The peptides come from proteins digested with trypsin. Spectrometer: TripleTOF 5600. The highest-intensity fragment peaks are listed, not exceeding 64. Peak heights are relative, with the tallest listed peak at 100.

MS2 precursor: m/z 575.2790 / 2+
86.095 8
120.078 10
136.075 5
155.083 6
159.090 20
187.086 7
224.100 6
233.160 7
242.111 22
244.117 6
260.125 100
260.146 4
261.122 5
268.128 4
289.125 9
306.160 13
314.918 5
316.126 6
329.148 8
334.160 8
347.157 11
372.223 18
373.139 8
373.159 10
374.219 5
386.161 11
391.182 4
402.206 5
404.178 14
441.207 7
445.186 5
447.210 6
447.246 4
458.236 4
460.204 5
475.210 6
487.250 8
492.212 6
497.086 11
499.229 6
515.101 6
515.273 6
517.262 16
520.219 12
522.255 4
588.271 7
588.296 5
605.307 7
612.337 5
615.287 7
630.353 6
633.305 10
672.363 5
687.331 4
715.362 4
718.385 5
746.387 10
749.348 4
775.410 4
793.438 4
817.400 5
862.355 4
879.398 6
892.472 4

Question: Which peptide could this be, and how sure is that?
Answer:
#1 GEWFLLGSPGS (firm, 99%)

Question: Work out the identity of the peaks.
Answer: 86.10: Imm-L/I; 155.08: int. PG; 159.09: Imm-W; 242.11: y3-H2O; 260.13: y3; 329.15: y4-H2O; 347.16: y4; 404.18: y5; 517.26: y6; 520.22: b4; 605.31: a5; 612.34: y7-H2O; 630.35: y7; 633.31: b5; 746.39: b6

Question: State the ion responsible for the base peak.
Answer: At m/z 260.125: y3, corresponding to the last 3 residues (PGS), charge 1+.

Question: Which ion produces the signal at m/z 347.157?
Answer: The signal at m/z 347.157 corresponds to y4, namely the last 4 residues (SPGS), charge 1+.